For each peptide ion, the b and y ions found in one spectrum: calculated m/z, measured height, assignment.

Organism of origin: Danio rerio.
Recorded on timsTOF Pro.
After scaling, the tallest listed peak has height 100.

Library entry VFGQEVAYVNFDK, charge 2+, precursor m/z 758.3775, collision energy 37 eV
247.144 62 b(2)
409.208 95 y(3)
523.251 100 y(4)
561.267 98 b(5)
622.320 41 y(5)
660.335 15 b(6)
731.372 48 b(7)
785.383 20 y(6)
856.420 39 y(7)
894.436 92 b(8)
955.488 18 y(8)
1084.531 51 y(9)
1212.589 100 y(10)
1269.611 15 y(11)

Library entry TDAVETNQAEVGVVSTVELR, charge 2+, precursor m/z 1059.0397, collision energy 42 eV
288.119 24 b(3)
288.203 17 y(2)
387.187 33 b(4)
417.246 39 y(3)
516.230 38 b(5)
516.314 32 y(4)
617.278 15 b(6)
617.362 20 y(5)
704.394 100 y(6)
731.321 40 b(7)
803.462 57 y(7)
859.379 57 b(8)
902.531 30 y(8)
930.416 33 b(9)
959.552 18 y(9)
1058.620 38 y(10)
1059.459 50 b(10)
1158.527 36 b(11)
1187.663 27 y(11)
1215.549 15 b(12)
1258.700 17 y(12)
1314.617 8 b(13)
1386.759 13 y(13)
1413.686 6 b(14)

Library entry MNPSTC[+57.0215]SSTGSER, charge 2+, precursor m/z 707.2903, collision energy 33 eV
343.143 100 b(3)
636.295 80 y(6)
883.357 22 y(8)
966.366 20 b(9)
984.405 57 y(9)
1071.437 39 y(10)
1168.490 47 y(11)

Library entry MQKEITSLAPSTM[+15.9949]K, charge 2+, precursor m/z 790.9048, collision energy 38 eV
260.106 7 b(2)
294.148 32 y(2)
388.201 31 b(3)
395.196 30 y(3)
482.228 34 y(4)
517.244 47 b(4)
579.281 100 y(5)
630.328 83 b(5)
650.318 47 y(6)
731.376 37 b(6)
763.402 37 y(7)
818.408 40 b(7)
850.434 48 y(8)
931.492 20 b(8)
951.482 55 y(9)
1002.529 77 b(9)
1064.566 25 y(10)
1186.614 26 b(11)
1193.608 26 y(11)
1321.703 26 y(12)

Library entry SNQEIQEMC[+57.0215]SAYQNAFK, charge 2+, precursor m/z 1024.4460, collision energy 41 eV
294.181 48 y(2)
330.141 34 b(3)
365.218 27 y(3)
459.183 59 b(4)
479.261 41 y(4)
572.267 50 b(5)
607.320 76 y(5)
700.326 30 b(6)
770.383 19 y(6)
829.369 47 b(7)
841.420 100 y(7)
928.452 19 y(8)
960.409 25 b(8)
1088.483 32 y(9)
1120.440 8 b(9)
1207.472 12 b(10)
1219.523 20 y(10)
1348.566 38 y(11)
1441.572 40 b(12)
1476.625 10 y(12)
1589.709 14 y(13)

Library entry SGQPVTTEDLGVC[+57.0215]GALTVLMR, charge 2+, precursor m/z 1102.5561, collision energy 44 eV
306.159 80 y(2)
469.241 89 b(5)
570.288 60 b(6)
619.360 100 y(5)
732.444 91 y(6)
860.502 63 y(8)
915.405 83 b(9)
1028.490 40 b(10)